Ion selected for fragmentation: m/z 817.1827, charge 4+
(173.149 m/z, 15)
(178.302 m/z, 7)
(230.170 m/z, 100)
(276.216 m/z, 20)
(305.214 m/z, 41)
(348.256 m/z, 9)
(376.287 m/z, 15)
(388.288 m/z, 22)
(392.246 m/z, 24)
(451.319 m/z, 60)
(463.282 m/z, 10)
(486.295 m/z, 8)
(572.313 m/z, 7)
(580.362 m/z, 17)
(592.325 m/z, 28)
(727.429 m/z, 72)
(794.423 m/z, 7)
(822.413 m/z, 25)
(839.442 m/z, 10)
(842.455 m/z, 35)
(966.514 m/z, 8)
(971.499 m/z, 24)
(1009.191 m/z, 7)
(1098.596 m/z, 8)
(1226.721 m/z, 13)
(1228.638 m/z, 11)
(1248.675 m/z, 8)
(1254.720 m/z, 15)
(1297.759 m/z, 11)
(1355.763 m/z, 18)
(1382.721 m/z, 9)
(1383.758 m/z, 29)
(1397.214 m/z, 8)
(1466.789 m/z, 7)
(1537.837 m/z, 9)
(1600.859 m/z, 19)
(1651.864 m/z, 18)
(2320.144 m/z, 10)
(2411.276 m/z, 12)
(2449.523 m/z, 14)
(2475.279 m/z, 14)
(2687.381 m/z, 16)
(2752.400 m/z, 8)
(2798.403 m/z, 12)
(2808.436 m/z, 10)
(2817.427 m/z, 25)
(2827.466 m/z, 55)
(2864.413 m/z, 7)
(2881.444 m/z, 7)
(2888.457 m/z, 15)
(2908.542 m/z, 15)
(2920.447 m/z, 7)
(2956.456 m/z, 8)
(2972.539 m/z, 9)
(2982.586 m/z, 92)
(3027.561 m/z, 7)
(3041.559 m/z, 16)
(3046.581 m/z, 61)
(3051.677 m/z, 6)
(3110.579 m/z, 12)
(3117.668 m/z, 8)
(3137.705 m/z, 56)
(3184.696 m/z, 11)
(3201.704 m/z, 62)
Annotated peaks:
305.214	tag ion
392.246	b(1)
451.319	y(1)
463.282	b(2)
580.362	y(2)
592.325	b(3)
727.429	y(3)
794.423	a(5)
822.413	b(5)
842.455	y(4)
971.499	y(5)
1226.721	a(6)
1254.720	b(6)
1355.763	a(7)
1383.758	b(7)
1466.789	b(8)-CH4SO
1537.837	b(9)-CH4SO
2475.279	b(14)-CH4SO
Candidates:
1. [+304.2071]-SAETEK[+304.2071]EM[+15.9949]ANM[+15.9949]K[+304.2071]EDFEK[+304.2071]: 99%
Formula: C115[13C]28H233N25[15N]8O47S2; Theoretical neutral mass: 3264.7000 Da; Mass error: +0.5 ppm; Share of listed intensity explained: 34%; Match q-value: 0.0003; Protein match: Myosin-4 (Myh4, Q5SX39); Organism: Mus musculus; Measured neutral mass: 3264.702 Da; Stretches of unproven order: T4-E5, M8-K12

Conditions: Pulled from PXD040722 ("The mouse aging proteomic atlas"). The sample analysed here came from Mus musculus. Experimental condition: strain: C57BL/6J; genotype: wild type; mixed in run: ages 6, 15, 24 and 30 months. Enzymatic digestion was performed using trypsin. Measurements were performed with Orbitrap Fusion Lumos as the instrument.